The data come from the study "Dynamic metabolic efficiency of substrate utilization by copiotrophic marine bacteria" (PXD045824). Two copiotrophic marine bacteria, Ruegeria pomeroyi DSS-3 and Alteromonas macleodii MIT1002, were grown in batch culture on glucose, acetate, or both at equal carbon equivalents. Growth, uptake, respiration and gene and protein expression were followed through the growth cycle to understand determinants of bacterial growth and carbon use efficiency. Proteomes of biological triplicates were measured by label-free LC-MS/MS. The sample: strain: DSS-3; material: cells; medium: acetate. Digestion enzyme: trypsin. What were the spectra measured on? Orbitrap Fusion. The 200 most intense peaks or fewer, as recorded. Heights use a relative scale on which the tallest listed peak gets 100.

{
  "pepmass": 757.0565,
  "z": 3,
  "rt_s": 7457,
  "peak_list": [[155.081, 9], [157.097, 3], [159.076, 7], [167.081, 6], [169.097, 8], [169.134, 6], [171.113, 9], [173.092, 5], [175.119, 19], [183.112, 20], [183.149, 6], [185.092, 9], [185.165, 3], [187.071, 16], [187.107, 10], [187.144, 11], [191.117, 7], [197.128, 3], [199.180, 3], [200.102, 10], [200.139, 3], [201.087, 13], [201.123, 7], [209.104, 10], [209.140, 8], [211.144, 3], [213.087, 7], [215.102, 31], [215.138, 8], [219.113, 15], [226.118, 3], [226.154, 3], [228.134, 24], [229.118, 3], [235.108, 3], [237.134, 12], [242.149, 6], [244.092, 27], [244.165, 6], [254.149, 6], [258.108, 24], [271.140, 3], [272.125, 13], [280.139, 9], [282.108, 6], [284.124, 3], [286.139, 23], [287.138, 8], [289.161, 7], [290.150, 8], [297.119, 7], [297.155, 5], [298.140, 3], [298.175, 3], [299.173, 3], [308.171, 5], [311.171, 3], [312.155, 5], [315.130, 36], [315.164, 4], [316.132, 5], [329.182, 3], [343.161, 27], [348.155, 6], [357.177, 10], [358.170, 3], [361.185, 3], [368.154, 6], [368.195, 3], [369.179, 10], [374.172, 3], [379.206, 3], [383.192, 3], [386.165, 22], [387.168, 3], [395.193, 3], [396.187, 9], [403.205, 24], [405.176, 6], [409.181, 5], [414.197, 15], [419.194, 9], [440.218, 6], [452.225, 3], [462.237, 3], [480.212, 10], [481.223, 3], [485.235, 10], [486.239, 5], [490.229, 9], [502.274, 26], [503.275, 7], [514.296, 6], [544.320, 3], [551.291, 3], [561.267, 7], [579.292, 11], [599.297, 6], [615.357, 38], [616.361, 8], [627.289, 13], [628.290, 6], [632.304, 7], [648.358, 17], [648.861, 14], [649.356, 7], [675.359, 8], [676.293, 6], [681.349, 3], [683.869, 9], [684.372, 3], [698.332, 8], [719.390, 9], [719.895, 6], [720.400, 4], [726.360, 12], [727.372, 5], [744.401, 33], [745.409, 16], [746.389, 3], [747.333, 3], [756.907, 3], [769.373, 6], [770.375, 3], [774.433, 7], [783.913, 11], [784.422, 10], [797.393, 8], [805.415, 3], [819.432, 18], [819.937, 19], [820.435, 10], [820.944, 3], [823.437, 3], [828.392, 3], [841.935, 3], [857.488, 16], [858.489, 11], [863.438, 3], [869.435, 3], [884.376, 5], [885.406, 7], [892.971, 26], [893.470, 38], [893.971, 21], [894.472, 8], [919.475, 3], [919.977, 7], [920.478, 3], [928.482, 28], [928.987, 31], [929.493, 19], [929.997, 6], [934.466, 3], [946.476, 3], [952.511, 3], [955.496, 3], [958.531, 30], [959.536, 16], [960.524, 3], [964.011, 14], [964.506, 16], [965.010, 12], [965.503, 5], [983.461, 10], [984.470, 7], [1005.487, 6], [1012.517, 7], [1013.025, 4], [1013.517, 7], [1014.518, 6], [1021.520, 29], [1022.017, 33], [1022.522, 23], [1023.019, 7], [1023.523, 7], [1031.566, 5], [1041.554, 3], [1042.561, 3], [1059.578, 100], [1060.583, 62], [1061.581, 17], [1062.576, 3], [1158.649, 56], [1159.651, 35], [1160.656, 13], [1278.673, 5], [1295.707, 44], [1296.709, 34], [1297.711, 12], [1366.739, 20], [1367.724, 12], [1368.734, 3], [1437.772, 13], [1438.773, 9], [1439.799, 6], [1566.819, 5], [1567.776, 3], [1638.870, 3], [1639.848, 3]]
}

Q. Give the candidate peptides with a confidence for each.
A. GAVDAAFAEAAHVTTLELVNNR [secure, 99%]

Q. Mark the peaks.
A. internal DA-CO at 159.076, internal AV at 171.113, internal AE-CO at 173.092, y1 at 175.119, internal VT-H2O at 183.112, internal DA at 187.071, internal VD-CO at 187.107, internal TL-CO at 187.144, internal AF-CO at 191.117, internal TL-H2O at 197.128, a3 at 200.139, internal AE at 201.087, internal VT at 201.123, internal AH at 209.104, internal HV-CO at 209.140, internal VD at 215.102, internal TL at 215.138, internal AF at 219.113, b3 at 228.134, internal HV at 237.134, internal DAA at 258.108, internal AEA at 272.125, internal AAH at 280.139, internal AVD at 286.139, y2 at 289.161, internal AAF at 290.150, internal AHV at 308.171, a4 at 315.164, b4 at 343.161, internal FAE at 348.155, internal AVDA at 357.177, internal AAFA at 361.185, internal AAHV at 379.206, b5-H2O at 396.187, y3 at 403.205, internal DAAF at 405.176, internal EAAH at 409.181, b5 at 414.197, internal AFAE at 419.194, b6 at 485.235, b6+i at 486.239, y4 at 502.274, y4+i at 503.275, y5 at 615.357, y5+i at 616.361, b7 at 632.304, y11(2+) at 648.358, y11(2+)+i at 648.861, y12-NH3(2+) at 675.359, y19(3+) at 681.349, y12(2+) at 683.869, y12(2+)+i at 684.372, y13(2+) at 719.390, y13(2+)+i at 719.895, y13(2+)+2i at 720.400, y6 at 744.401, y6+i at 745.409, y14(2+) at 783.913, y15(2+) at 819.432, y15(2+)+i at 819.937, y15(2+)+2i at 820.435, y15(2+)+3i at 820.944, y7 at 857.488, y7+i at 858.489, b10-H2O at 885.406, y16(2+) at 892.971, y16(2+)+i at 893.470, y16(2+)+2i at 893.971, y16(2+)+3i at 894.472, y17-H2O(2+) at 919.475, y17-NH3(2+) at 919.977, y17-NH3(2+)+i at 920.478, y17(2+) at 928.482, y17(2+)+i at 928.987, y17(2+)+2i at 929.493, y17(2+)+3i at 929.997, y18-NH3(2+) at 955.496, y8 at 958.531, y8+i at 959.536, y18(2+) at 964.011, y18(2+)+i at 964.506, y18(2+)+2i at 965.010, y19-H2O(2+) at 1012.517, y19-H2O(2+)+i at 1013.025, y19(2+) at 1021.520, y19(2+)+i at 1022.017, y19(2+)+2i at 1022.522, y19(2+)+3i at 1023.019, y9 at 1059.578, y9+i at 1060.583, y9+2i at 1061.581, y9+3i at 1062.576, y10 at 1158.649, y10+i at 1159.651, y10+2i at 1160.656, y11-NH3 at 1278.673, y11 at 1295.707, y11+i at 1296.709, y11+2i at 1297.711, y12 at 1366.739, y13 at 1437.772, y13+i at 1438.773, y14 at 1566.819